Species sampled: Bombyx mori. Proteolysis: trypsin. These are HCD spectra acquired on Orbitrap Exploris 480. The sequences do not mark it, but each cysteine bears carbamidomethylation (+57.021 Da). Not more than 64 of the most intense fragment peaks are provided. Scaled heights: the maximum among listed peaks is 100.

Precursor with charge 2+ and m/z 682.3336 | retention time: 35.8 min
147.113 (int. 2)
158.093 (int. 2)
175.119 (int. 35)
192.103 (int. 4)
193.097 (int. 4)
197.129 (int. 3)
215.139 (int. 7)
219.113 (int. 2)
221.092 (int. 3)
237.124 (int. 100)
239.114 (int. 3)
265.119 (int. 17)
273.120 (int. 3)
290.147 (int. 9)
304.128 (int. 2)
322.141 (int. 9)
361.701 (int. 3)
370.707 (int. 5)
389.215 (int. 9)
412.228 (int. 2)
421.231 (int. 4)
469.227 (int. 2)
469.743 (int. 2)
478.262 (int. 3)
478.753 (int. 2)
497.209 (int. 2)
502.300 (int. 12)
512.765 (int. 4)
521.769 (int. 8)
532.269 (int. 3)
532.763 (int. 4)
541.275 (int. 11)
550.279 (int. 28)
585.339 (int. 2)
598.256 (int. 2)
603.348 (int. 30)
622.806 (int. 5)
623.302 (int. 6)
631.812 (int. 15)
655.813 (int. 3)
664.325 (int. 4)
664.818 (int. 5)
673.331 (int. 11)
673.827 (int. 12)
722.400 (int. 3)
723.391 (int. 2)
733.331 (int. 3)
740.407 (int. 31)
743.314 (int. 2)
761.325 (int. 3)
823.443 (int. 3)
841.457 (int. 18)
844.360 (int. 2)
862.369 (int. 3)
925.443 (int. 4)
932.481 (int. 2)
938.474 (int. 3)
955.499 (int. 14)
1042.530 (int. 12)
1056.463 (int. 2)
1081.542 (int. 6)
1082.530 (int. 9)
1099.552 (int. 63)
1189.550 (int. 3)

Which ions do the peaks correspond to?
ion	m/z
y1+	175.119
y2+	290.147
y3+	389.215
y4+	502.300
y5+	603.348
y6+	740.407
y6++	370.707
y7+	841.457
y7++	421.231
y8+	955.499
y9+	1042.530
y9++	521.769
y10+	1099.552
y10++	550.279
y11++	631.812
b2+	265.119
b3+	322.141
b7+	761.325
b8+	862.369
b11+	1189.550
y1-NH3+	158.093
y2-NH3+	273.120
y5-H2O+	585.339
y6-H2O+	722.400
y6-H2O++	361.701
y7-H2O+	823.443
y7-H2O++	412.228
y8-NH3+	938.474
y8-NH3++	469.743
y9-H2O++	512.765
y10-H2O+	1081.542
y10-NH3+	1082.530
y10-H2O++	541.275
y11-H2O++	622.806
y11-NH3++	623.302
b3-H2O+	304.128
b7-H2O+	743.314
b8-H2O+	844.360
a2+	237.124
a7+	733.331
p-H2O++	673.331
p-NH3++	673.827
int YG-CO	193.097
int TL-H2O	197.129
int TL	215.139
int YG	221.092
int TH	239.114

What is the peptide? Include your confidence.
TYGSNTHTLVDR, 99%

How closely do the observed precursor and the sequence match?
The calculated m/z comes out at 682.3337, for an error of -0.1 ppm.